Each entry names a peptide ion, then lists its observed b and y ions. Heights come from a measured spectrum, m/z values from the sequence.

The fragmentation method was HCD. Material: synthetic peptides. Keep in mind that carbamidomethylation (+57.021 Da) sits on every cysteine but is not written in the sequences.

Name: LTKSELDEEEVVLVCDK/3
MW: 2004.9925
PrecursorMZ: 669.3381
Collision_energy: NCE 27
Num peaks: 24
147.113 22 y_1
215.139 17 b_2
262.140 10 y_2
367.199 10 y_6++
422.170 41 y_3
521.239 67 y_4
523.256 13 b_9++
559.309 9 b_5
587.777 34 b_10++
634.323 86 y_5
637.312 24 b_11++
672.393 5 b_6
686.846 6 b_12++
733.391 100 y_6
743.388 5 b_13++
787.420 14 b_7
832.460 36 y_7
916.462 10 b_8
946.961 4 y_16++
961.502 12 y_8
1045.505 19 b_9
1090.545 5 y_9
1174.547 38 b_10
1273.616 21 b_11

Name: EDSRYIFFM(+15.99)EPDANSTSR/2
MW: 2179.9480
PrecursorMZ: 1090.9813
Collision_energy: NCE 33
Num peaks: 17
175.119 9 y_1
262.151 4 y_2
450.231 1 y_4
488.210 8 b_4
564.274 2 y_5
635.311 72 y_6
651.273 2 b_5
764.357 5 b_6
847.380 38 y_14++
847.390 38 y_8
911.426 5 b_7
968.947 100 y_16++
976.433 7 y_9
1026.460 7 y_17++
1334.572 5 b_10
1417.605 2 y_12
1546.652 5 b_12

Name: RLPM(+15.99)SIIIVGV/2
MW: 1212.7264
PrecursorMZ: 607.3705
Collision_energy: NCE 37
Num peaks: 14
118.086 14 y_1
175.108 33 y_2
270.192 4 b_2
274.176 12 y_3
301.160 5 b_5++
357.702 14 b_6++
414.244 6 b_7++
514.281 8 b_4
601.313 26 b_5
714.397 62 b_6
827.481 100 b_7
940.565 53 b_8
1039.633 6 b_9
1096.655 6 b_10

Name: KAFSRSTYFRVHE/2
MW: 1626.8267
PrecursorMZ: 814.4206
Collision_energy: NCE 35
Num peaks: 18
148.060 5 y_1
200.139 7 b_2
285.119 100 y_2
347.208 6 b_3
384.188 16 y_3
434.240 4 b_4
540.289 7 y_4
590.341 12 b_5
622.830 43 b_10++
641.320 10 y_10++
672.365 13 b_11++
687.357 5 y_5
714.855 11 y_11++
740.894 75 b_12++
850.421 7 y_6
951.468 13 y_7
1038.500 26 y_8
1088.552 10 b_9

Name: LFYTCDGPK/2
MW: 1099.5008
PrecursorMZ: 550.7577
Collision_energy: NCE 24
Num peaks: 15
147.113 1 y_1
244.166 1 y_2
261.160 35 b_2
301.187 5 y_3
339.150 1 y_6++
416.214 1 y_4
420.681 9 y_7++
424.223 3 b_3
494.216 5 y_8++
525.271 1 b_4
576.245 6 y_5
677.292 23 y_6
800.328 1 b_6
840.356 100 y_7
987.424 13 y_8

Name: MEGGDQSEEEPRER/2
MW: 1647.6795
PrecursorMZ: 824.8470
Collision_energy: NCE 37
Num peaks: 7
175.119 60 y_1
261.090 47 b_2
557.315 89 y_4
580.271 98 y_9++
694.805 100 y_12++
759.327 28 y_13++
1031.475 23 y_8

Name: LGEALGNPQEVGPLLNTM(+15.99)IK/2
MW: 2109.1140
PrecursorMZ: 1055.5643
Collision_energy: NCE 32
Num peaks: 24
147.113 8 y_1
171.113 16 b_2
260.197 8 y_2
300.155 33 b_3
371.193 59 b_4
407.232 17 y_3
484.277 13 b_5
508.280 24 y_4
541.298 22 b_6
622.323 40 y_5
655.341 30 b_7
728.397 19 y_13++
735.407 24 y_6
880.452 4 b_9
945.544 33 y_8
1002.565 100 y_9
1009.495 8 b_10
1101.634 34 y_10
1108.563 5 b_11
1230.676 18 y_11
1358.735 7 y_12
1455.788 79 y_13
1569.830 4 y_14
1626.852 13 y_15

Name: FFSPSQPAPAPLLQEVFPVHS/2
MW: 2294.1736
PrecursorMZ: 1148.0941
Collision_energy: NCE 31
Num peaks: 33
243.109 47 y_2
295.144 67 b_2
342.177 3 y_3
382.176 37 b_3
439.230 63 y_4
479.229 5 b_4
566.261 4 b_5
586.298 36 y_5
633.348 10 y_11++
668.867 1 y_12++
685.367 11 y_6
694.320 17 b_6
717.393 13 y_13++
752.912 3 y_14++
791.372 2 b_7
801.438 14 y_15++
814.409 11 y_7
862.409 9 b_8
865.467 2 y_16++
942.468 11 y_8
957.510 11 y_18++
1001.026 4 y_19++
1030.499 3 b_10
1055.552 11 y_9
1168.636 2 y_10
1240.636 2 b_12
1265.689 45 y_11
1336.726 6 y_12
1433.779 77 y_13
1504.816 11 y_14
1601.869 100 y_15
1816.959 2 y_17
1914.012 2 y_18

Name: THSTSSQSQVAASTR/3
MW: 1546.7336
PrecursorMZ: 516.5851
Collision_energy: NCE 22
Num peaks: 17
302.674 7 y_6++
363.199 11 y_3
365.162 6 b_7++
408.678 14 b_8++
410.220 9 y_8++
434.236 32 y_4
472.707 26 b_9++
505.273 100 y_5
522.241 41 b_10++
557.760 7 b_11++
593.278 8 b_12++
604.341 45 y_6
729.316 13 b_7
732.400 9 y_7
816.348 7 b_8
819.432 6 y_8
944.407 19 b_9

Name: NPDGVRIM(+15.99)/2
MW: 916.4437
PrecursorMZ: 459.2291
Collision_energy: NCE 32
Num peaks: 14
166.053 55 y_1
212.103 12 b_2
279.137 23 y_2
296.168 2 y_5++
320.164 2 b_6++
327.130 2 b_3
376.706 1 b_7++
402.208 60 y_7++
435.238 73 y_3
534.307 13 y_4
591.328 100 y_5
639.321 2 b_6
706.355 84 y_6
803.408 8 y_7

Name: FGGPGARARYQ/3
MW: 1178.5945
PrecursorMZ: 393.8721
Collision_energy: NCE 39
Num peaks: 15
147.076 50 y_1
205.097 28 b_2
262.119 3 b_3
310.140 21 y_2
347.193 10 y_5++
382.712 3 y_6++
411.222 17 y_7++
459.749 18 y_8++
466.241 14 y_3
488.260 21 y_9++
516.770 100 y_10++
517.270 50 b_10++
537.278 30 y_4
693.379 2 y_5
821.438 2 y_7

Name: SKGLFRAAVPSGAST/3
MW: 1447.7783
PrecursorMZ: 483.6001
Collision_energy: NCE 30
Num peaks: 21
120.066 100 y_1
207.098 69 y_2
216.134 32 b_2
273.156 3 b_3
278.135 1 y_3
380.727 2 b_7++
386.240 3 b_4
416.245 9 b_8++
465.780 51 b_9++
514.306 16 b_10++
519.241 3 y_6
557.822 15 b_11++
586.333 92 b_12++
621.851 86 b_13++
665.367 15 b_14++
689.409 2 b_6
760.446 2 b_7
831.484 11 b_8
930.552 68 b_9
1171.658 11 b_12
1242.695 2 b_13

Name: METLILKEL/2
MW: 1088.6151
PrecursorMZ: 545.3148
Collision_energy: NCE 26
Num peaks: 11
132.102 47 y_1
261.090 100 b_2
261.145 28 y_2
362.138 32 b_3
389.239 31 y_3
479.768 20 b_8++
502.324 43 y_4
615.408 62 y_5
728.492 33 y_6
829.539 99 y_7
958.528 48 b_8